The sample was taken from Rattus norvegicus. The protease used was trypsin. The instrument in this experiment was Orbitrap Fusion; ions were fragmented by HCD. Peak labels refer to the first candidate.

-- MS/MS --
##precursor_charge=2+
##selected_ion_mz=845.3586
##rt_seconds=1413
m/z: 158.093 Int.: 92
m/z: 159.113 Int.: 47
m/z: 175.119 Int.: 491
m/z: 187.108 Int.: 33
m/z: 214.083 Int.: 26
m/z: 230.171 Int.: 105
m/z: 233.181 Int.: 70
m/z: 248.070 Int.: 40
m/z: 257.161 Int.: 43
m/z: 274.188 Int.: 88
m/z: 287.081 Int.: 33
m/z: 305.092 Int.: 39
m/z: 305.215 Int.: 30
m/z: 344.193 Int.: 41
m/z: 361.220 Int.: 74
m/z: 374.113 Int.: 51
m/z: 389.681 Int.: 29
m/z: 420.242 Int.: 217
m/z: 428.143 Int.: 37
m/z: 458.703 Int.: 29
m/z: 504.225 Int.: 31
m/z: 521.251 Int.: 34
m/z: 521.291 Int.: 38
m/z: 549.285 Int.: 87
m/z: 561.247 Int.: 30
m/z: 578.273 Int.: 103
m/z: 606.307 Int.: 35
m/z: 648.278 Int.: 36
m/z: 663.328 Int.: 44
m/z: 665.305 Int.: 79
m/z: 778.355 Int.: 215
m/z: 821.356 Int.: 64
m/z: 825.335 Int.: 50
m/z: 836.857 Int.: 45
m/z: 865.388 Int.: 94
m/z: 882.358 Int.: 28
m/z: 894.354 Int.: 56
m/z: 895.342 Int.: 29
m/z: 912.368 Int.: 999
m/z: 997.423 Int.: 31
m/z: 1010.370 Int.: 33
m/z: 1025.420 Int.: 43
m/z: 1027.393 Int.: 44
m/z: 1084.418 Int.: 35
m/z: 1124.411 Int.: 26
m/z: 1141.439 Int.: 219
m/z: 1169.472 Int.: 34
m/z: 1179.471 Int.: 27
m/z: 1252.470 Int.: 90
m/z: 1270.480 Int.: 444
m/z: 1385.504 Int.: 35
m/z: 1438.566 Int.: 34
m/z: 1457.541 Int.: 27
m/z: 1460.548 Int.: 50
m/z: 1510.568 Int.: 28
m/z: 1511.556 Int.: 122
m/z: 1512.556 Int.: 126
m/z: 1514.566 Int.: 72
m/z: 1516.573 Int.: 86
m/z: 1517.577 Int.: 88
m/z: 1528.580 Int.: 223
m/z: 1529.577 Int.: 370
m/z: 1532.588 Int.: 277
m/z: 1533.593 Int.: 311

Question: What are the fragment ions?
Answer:
175.119,y1 +R
274.188,y2 +V
361.220,y3 +S
521.251,y4 +C[+57.0215]
578.273,y5 +G
665.305,y6 +S
825.335,y7 +C[+57.0215]
912.368,y8 +S
1027.393,y9 +D
1084.418,y10 +G
1141.439,y11 +G
1270.480,y12 +E
420.242,b1 +[+304.2071]-D
549.285,b2 +E
606.307,b3 +G
663.328,b4 +G
778.355,b5 +D
865.388,b6 +S
1025.420,b7 +C[+57.0215]
1169.472,b9 +SG
158.093,y1-NH3
257.161,y2-NH3
344.193,y3-NH3
504.225,y4-NH3
561.247,y5-NH3
648.278,y6-NH3
894.354,y8-H2O
895.342,y8-NH3
1010.370,y9-NH3
1124.411,y11-NH3
1252.470,y12-H2O
521.291,a2
997.423,a7
159.113,int SV-CO
187.108,int SV
248.070,int SC[+57.0215]
287.081,int C[+57.0215]SG-H2O
305.092,int C[+57.0215]SG
305.215,whole tag

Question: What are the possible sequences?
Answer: [+304.2071]-DEGGDSC[+57.0215]SGC[+57.0215]SVR
Reliability: very high

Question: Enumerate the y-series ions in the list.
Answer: y1, y2, y3, y4, y5, y6, y7, y8, y9, y10, y11 and y12.

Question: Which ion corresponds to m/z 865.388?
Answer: The ion at m/z 865.388 is b6, corresponding to the first 6 residues (DEGGDS), charge 1+.

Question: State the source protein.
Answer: WD repeat and FYVE domain-containing protein 3 (Wdfy3, A0A8I6A7K7), residues 3453 to 3465; it is shared, with other genes numbering 1.